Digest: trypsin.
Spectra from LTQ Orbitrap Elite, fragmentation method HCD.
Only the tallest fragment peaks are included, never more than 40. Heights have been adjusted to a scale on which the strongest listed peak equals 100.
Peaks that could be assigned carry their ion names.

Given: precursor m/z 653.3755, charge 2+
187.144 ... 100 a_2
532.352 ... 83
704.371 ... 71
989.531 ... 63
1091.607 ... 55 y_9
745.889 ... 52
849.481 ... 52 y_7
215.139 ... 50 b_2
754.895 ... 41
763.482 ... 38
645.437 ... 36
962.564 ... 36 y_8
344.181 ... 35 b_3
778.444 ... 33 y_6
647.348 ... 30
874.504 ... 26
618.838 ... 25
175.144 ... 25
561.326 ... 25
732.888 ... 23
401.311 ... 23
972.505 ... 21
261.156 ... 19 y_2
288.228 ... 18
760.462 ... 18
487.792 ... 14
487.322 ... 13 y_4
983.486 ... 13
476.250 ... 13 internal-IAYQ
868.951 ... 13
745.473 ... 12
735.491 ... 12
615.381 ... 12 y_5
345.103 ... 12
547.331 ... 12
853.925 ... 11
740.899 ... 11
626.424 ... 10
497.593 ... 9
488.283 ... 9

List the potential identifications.
TLEIAYQLINK 99%

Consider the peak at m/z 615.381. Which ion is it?
m/z 615.381 is identified as y_5, representing the last 5 residues (QLINK), charge 1+.

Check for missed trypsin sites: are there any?
No site was missed.

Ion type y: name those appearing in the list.
y2, y4, y5, y6, y7, y8 and y9.